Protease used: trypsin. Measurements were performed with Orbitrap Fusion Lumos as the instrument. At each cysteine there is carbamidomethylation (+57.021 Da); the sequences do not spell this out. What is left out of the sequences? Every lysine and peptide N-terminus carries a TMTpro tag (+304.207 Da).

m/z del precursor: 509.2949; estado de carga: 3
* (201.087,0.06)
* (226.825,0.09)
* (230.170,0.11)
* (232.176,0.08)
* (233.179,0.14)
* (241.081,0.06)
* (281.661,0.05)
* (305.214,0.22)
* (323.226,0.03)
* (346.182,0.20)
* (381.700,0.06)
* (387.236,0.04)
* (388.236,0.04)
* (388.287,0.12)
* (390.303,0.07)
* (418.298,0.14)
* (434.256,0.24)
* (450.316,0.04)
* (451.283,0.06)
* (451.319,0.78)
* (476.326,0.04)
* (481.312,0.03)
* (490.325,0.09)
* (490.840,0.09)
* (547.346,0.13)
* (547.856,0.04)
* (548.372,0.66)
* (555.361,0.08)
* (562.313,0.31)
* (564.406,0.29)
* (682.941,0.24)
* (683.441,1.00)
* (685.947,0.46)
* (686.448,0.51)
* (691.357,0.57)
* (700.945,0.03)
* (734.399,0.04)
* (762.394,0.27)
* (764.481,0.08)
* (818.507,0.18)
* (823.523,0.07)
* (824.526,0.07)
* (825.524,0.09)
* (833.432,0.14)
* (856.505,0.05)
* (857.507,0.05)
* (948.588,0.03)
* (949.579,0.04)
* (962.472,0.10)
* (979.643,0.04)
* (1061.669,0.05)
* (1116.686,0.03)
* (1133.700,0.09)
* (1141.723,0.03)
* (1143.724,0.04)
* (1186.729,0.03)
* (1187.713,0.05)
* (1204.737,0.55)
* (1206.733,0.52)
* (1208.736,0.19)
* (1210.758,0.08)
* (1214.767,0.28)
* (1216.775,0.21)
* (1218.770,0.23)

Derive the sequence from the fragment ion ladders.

The precursor's neutral mass is 1524.863 Da, given m/z 509.2949 and charge 3+.

y-ion series, C-terminus onward, starting at 19.018 (water plus a proton):
y1 451.319: +432.301 = K(+304.21)
y2 564.406: +113.087 = L/I
y4 764.481: +200.075 = perhaps A + E (order unknown)
From the end of the y ladder to the whole peptide (MH+): 761.39 = a stretch that the mass alone does not identify

b series, N-terminal residue first, counted from a proton (1.007):
b1 434.256: +433.249 = E with the terminal +304.21
b2 562.313: +128.057 = Q
b3 691.357: +129.044 = E
b4 762.394: +71.037 = A
b5 833.432: +71.038 = A
b6 962.472: +129.040 = E
From the last b ion to the whole peptide (MH+, less water): 545.39 = perhaps K(+304.21) + L/I (order unknown)

Result: EQEAAELK, 1524.864 Da (calculated). These steps cannot tell L from I.

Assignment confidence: 99%
Interpreted peaks:
- y1+, 451.319
- y2+, 564.406
- y4+, 764.481
- b1+, 434.256
- b2+, 562.313
- b3+, 691.357
- b4+, 762.394
- b5+, 833.432
- b6+, 962.472
- a4+, 734.399
- whole tag, 305.214